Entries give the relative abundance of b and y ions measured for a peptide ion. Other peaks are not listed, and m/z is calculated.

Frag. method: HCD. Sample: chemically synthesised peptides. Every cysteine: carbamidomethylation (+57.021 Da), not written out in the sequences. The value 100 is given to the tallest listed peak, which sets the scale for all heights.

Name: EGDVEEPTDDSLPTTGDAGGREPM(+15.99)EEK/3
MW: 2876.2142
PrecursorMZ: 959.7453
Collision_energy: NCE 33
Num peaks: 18
147.113 10 y1
302.098 75 b3
401.167 20 b4
530.209 21 b5
649.286 11 y5
659.252 15 b6
795.857 100 y15 2+
852.399 14 y16 2+
953.428 19 y18 2+
1010.942 12 y19 2+
1061.466 12 y20 2+
1109.992 97 y21 2+
1119.510 35 y10
1239.035 13 y23 2+
1291.558 20 y12
1392.606 11 y13
1493.654 11 y14
1590.706 73 y15

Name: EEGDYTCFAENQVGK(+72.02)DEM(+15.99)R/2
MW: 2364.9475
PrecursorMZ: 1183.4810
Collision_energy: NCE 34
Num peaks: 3
175.119 100 y1
259.092 83 b2
316.114 42 b3

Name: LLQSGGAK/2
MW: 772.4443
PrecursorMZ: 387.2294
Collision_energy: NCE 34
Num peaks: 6
147.113 2 y1
218.150 1 y2
227.175 5 b2
275.171 1 y3
547.283 100 y6
660.367 63 y7

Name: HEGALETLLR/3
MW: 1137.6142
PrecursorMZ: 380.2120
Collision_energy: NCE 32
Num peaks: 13
175.119 51 y1
201.147 8 y3 2+
251.671 5 y4 2+
267.109 24 b2
288.203 45 y2
324.130 8 b3
395.167 100 b4
401.287 38 y3
502.335 52 y4
508.251 42 b5
631.377 8 y5
637.294 10 b6
738.342 9 b7

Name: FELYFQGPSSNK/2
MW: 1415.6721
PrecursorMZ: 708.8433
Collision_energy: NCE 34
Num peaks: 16
147.113 13 y1
261.156 8 y2
277.118 100 b2
348.188 9 y3
390.202 25 b3
435.220 2 y4
532.273 24 y5
553.266 4 b4
589.294 61 y6
700.334 24 b5
717.353 14 y7
828.393 2 b6
864.421 46 y8
1027.484 34 y9
1140.568 25 y10
1269.611 3 y11

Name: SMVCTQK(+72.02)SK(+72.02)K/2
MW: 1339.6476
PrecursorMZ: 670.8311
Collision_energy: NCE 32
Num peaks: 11
147.113 23 y1
219.080 100 b2
318.148 13 b3
347.229 13 y2
381.721 4 y5 2+
432.245 3 y6 2+
434.261 17 y3
634.377 11 y4
762.436 10 y5
863.483 37 y6
907.401 1 b7

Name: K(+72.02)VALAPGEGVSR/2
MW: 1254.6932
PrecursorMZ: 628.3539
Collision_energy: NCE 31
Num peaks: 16
175.119 13 y1
262.151 4 y2
300.192 33 b2
351.182 6 y7 2+
371.229 40 b3
386.701 2 y8 2+
418.241 6 y4
484.313 8 b4
555.350 7 b5
604.305 3 y6
652.403 1 b6
701.358 82 y7
772.395 37 y8
885.479 29 y9
956.516 100 y10
1055.584 5 y11

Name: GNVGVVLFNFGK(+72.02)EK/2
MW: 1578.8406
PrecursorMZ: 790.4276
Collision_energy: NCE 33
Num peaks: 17
147.113 15 y1
172.072 67 b2
271.140 21 b3
276.155 6 y2
328.162 32 b4
427.230 30 b5
476.271 18 y3
526.298 8 b6
533.293 45 y4
680.361 42 y5
717.375 12 b13 2+
794.404 46 y6
941.473 94 y7
1054.557 94 y8
1153.625 100 y9
1252.694 11 y10
1309.715 43 y11

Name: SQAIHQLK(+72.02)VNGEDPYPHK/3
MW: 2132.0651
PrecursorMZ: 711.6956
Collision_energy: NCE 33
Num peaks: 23
147.113 60 y1
216.098 41 b2
284.172 15 y2
287.135 20 b3
321.174 10 y5 2+
333.172 6 b6 2+
381.224 100 y3
489.772 11 b8 2+
537.278 16 b5
539.306 17 b9 2+
624.838 6 b11 2+
641.341 93 y5
665.337 29 b6
756.367 13 y6
778.421 55 b7
867.434 6 y14 2+
885.410 5 y7
942.432 28 y8
978.537 43 b8
1056.474 39 y9
1077.605 15 b9
1155.543 19 y10
1468.743 6 y12

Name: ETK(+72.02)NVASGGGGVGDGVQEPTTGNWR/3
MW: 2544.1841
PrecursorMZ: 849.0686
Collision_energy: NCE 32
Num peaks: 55
175.119 9 y1
231.098 1 b2
238.124 1 y3 2+
273.132 1 b4 2+
358.185 1 b6 2+
361.198 6 y2
367.683 1 y6 2+
401.701 1 b7 2+
416.209 28 y7 2+
430.211 1 b8 2+
431.214 6 b3
458.722 1 b9 2+
475.241 3 y3
487.233 2 b10 2+
515.744 2 b11 2+
532.263 14 y4
544.760 1 y9 2+
545.257 4 b4
622.805 1 y11 2+
633.310 10 y5
644.325 13 b5
651.302 1 b14 2+
679.813 1 b15 2+
680.318 3 y12 2+
708.829 1 y13 2+
715.362 11 b6
734.358 7 y6
758.363 1 y14 2+
802.394 3 b7
815.384 4 y16 2+
831.411 100 y7
857.898 1 b18 2+
859.416 2 b8
872.406 2 y18 2+
915.922 1 y19 2+
916.437 2 b9
951.440 1 y20 2+
960.453 22 y8
973.458 2 b10
1030.480 6 b11
1088.512 34 y9
1129.548 2 b12
1158.054 1 y23 2+
1186.570 1 b13
1187.580 1 y10
1208.578 1 y24 2+
1244.602 6 y11
1301.597 1 b14
1358.618 2 b15
1359.629 3 y12
1416.650 7 y13
1457.687 1 b16
1515.719 1 y14
1585.745 1 b17
1714.788 1 b18

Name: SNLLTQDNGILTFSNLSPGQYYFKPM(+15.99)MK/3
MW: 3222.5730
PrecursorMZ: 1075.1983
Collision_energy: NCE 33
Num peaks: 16
147.113 5 y1
202.082 100 b2
278.153 3 y2
315.166 63 b3
428.250 7 b4
522.241 38 y4
529.298 5 b5
650.336 12 y5
703.336 7 y11 2+
797.405 5 y6
960.468 7 y7
1123.531 7 y8
1308.612 4 y10
1405.664 21 y11
1492.696 8 y12
1806.855 3 y15

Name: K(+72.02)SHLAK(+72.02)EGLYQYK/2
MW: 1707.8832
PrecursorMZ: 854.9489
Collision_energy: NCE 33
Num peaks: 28
147.113 46 y1
288.155 10 b2
310.176 84 y2
405.229 5 b6 2+
425.214 83 b3
438.235 30 y3
498.261 27 b8 2+
538.298 56 b4
554.803 13 b9 2+
601.298 43 y4
609.336 49 b5
700.364 5 b11 2+
711.375 44 y11 2+
714.382 5 y5
754.891 9 y12 2+
771.404 41 y6
809.452 39 b6
900.446 37 y7
938.494 31 b7
995.516 52 b8
1100.562 46 y8
1108.600 77 b9
1171.599 100 y9
1271.663 31 b10
1284.683 42 y10
1399.722 23 b11
1421.742 14 y11
1508.774 5 y12